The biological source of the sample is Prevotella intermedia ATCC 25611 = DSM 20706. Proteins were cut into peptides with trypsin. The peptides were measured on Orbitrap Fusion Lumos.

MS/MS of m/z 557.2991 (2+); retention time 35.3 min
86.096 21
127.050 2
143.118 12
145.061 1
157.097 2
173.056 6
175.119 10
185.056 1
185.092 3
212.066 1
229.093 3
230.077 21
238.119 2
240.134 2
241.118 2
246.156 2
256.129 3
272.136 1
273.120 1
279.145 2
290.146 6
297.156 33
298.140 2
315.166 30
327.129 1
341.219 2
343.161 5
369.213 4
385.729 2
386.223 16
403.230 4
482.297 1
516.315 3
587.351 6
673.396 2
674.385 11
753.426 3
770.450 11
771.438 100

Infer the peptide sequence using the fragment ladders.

The neutral mass of the precursor (m/z 557.2991, 2+) is 1112.584 Da.

We read the y series from the C-terminus, starting from water plus a proton (19.018):
y1 175.119: +156.101 = R
y2 290.146: +115.027 = possibly D
y3 403.230: +113.084 = L/I
y4 516.315: +113.085 = L/I
y5 587.351: +71.036 = A
y6 674.385: +87.034 = S
y7 771.438: +97.053 = P
Last y ion to whole peptide (MH+): 342.15 = an unresolved gap

Series: b; read from: N-terminus; start: a proton (1.007):
b2 173.056: +172.049 = a gap (could be D + G, in either order)
b3 230.077: +57.021 = G
b4 343.161: +113.084 = L/I

That gives [172.049]GLPSALL[115.027]R; these steps do not settle the rest. Leu and Ile weigh the same, so both are written L.

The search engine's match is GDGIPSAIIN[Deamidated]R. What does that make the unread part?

172.049 Da is GD, whose residues add up to 172.048.
115.027 Da is N[Deamidated], whose residues add up to 115.027.
The peptide's calculated mass is 1112.583 Da.

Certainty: 99%
Assignments:
- y7, 771.438
- a4, 315.166
- b3, 230.077
- imm L/I, 86.096
- y7++, 386.223
- y6, 674.385
- y1, 175.119
- b2, 173.056
- y2, 290.146
- y5, 587.351
- b4, 343.161
- internal IPSA, 369.213
- y3, 403.230
- internal PSA, 256.129
- y7-H2O, 753.426
- internal PS, 185.092
- y4, 516.315
- internal PS-CO, 157.097
- internal PSA-H2O, 238.119
- b3-H2O, 212.066
- y2-H2O, 272.136
- y2-NH3, 273.120
- a2, 145.061
- internal PSAII, 482.297